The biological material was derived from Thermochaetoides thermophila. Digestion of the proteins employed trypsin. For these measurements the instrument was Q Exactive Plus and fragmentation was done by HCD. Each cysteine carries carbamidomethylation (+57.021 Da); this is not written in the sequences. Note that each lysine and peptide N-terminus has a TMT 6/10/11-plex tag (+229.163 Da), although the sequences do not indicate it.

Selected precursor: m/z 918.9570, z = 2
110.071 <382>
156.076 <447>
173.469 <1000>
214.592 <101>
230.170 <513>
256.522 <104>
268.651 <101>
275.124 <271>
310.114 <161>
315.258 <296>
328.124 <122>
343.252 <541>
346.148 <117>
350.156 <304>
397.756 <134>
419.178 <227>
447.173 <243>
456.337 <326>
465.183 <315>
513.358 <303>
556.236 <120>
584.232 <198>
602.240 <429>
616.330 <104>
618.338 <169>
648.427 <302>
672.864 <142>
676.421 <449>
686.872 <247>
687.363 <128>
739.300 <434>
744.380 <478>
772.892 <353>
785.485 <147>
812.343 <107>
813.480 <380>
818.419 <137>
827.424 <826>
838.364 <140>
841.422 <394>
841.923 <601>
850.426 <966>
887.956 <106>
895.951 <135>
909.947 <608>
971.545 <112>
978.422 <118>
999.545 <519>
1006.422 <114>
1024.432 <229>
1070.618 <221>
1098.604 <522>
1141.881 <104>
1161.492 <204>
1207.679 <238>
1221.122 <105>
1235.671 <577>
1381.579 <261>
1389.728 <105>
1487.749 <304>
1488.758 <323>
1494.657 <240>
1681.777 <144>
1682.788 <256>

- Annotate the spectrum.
  imm. H (110.071); y1 (156.076); cleaved tag (230.170); y2-H2O (275.124); int(HDG) (310.114); a1 (315.258); b1 (343.252); y3 (350.156); y4-H2O (447.173); b2 (456.337); y4 (465.183); b3 (513.358); y5-H2O (584.232); y5 (602.240); b9^2 (618.338); a4 (648.427); b4 (676.421); b10^2 (686.872); y6 (739.300); b11^2 (744.380); b12^2 (772.892); a5 (785.485); b5 (813.480); y7 (838.364); b13^2 (841.422); b13^2 M+1 (841.923); precursor-H2O^2 (909.947); a7 (971.545); b7 (999.545); y9-H2O (1006.422); y9 (1024.432); a8 (1070.618); b8 (1098.604); y10 (1161.492); a9 (1207.679); b9 (1235.671); y12 (1381.579); b11 (1487.749); b11 M+1 (1488.758); y13 (1494.657)

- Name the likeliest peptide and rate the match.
  LIGYHGEVHHDGHH [very high, 99%]

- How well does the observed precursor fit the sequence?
  The calculated m/z is 918.9582, so the error is -1.3 ppm.

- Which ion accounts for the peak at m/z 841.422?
  m/z 841.422 is due to b13^2, that is, the first 13 residues (LIGYHGEVHHDGH), charge 2+.

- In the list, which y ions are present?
  y1, y3, y4, y5, y6, y7, y9, y10, y12 and y13.